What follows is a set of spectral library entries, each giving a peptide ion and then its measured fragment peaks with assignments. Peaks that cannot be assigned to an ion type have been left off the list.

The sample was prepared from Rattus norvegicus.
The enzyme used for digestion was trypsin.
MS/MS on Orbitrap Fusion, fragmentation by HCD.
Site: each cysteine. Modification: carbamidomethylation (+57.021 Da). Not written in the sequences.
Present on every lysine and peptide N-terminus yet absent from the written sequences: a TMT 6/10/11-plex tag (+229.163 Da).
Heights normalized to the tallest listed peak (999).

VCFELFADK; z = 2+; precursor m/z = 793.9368
120.0807 71 F immonium
230.1700 999 tag ion
280.1112 91 internal CF-CO
301.2435 256 a(1)
308.1060 95 internal CF
329.2386 273 b(1)
376.2761 468 y(1)
437.1485 180 internal CFE
461.2743 84 a(2)
489.2690 258 b(2)
491.3026 101 y(2)
562.3398 130 y(3)
608.3427 106 a(3)
636.3370 92 b(3)
709.4078 129 y(4)
737.3843 100 a(4)
765.3799 432 b(4)
822.4918 76 y(5)
850.4690 60 a(5)
878.4629 226 b(5)
951.5342 61 y(6)
997.5344 64 a(6)
1025.5302 82 b(6)
1096.5685 53 b(7)
1098.6041 42 y(7)
1211.5946 100 b(8)
1258.6293 81 y(8)
Reliability: 0.99

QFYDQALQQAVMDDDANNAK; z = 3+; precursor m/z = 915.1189
136.0756 175 Y immonium
230.1701 999 tag ion
242.1498 132 internal LQ
244.0926 137 internal DQ
257.1242 96 internal QQ
279.0977 100 internal YD
330.2344 106 a(1)
358.2291 434 b(1)
376.2765 440 y(1)
447.3130 235 y(2)
477.3034 70 a(2)
505.2978 528 b(2)
561.3564 205 y(3)
640.3656 70 a(3)
668.3613 352 b(3)
675.3988 149 y(4)
746.4366 121 y(5)
783.3881 779 b(4)
861.4642 85 y(6)
883.4518 99 a(5)
911.4464 764 b(5)
954.4871 141 a(6)
982.4839 861 b(6)
1067.5720 74 a(7)
1091.5156 116 y(8)
1095.5671 310 b(7)
1222.5577 79 y(9)
Reliability: 0.99

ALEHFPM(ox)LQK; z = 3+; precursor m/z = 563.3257
120.0807 197 F immonium
230.1702 216 tag ion
245.0955 148 internal PM(ox)
273.2126 48 a(1)
301.2076 158 b(1)
340.7005 345 b(4)++
358.1800 27 internal PM(ox)L
376.2764 275 y(1)
386.2973 53 a(2)
399.2583 121 y(5)-CH4SO++
414.2349 56 b(5)++
414.2920 193 b(2)
431.2574 68 y(5)++
486.3243 26 y(2)-H2O
487.3084 78 y(2)-NH3
504.3349 280 y(2)
515.3398 144 a(3)
543.3346 999 b(3)
617.4189 306 y(3)
652.3987 184 a(4)
680.3934 367 b(4)
700.4561 193 y(4)-CH4SO
764.4542 28 y(4)
797.5084 252 y(5)-CH4SO
799.4669 69 a(5)
827.4618 55 b(5)
861.5063 31 y(5)
Reliability: 0.99